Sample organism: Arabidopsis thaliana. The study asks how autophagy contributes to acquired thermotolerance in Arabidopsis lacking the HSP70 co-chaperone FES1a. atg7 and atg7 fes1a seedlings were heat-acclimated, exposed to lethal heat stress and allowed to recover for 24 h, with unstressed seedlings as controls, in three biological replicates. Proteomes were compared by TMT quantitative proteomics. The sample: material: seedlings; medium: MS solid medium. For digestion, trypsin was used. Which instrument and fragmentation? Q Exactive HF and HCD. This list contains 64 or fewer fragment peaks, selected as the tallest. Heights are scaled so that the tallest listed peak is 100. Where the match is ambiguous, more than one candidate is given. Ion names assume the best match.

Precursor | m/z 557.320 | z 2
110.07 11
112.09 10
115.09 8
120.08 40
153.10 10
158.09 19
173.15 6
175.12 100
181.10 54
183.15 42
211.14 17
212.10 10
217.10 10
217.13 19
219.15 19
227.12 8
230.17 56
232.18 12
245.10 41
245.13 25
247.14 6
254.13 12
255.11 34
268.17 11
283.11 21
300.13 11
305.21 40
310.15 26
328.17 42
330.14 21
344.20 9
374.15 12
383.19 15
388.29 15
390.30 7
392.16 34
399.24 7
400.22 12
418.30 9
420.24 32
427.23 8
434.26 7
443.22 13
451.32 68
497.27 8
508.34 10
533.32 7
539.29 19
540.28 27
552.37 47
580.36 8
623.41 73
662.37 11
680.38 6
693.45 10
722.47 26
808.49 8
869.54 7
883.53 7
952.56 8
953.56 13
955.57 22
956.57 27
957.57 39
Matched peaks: y1 +K[+304.2071] at 451.32, y2 +T at 552.37, y3 +A at 623.41, y4 +V at 722.47, y5 +F at 869.54, b2 +M[+15.9949]P at 245.10, b3 +F at 392.16, b2-CH4SO at 181.10, b3-CH4SO at 328.17, b3-H2O at 374.15, b4-CH4SO at 427.23, a2 at 217.10, internal-PFV at 344.20, Imm-F at 120.08, cleaved tag at 305.21
Peptide: M[+15.9949]PFVATK[+304.2071], probability 0.99
PTMs: oxidation on M1 and a TMTpro tag on K7
Explained intensity: 37%
Bond coverage: 5 of 6
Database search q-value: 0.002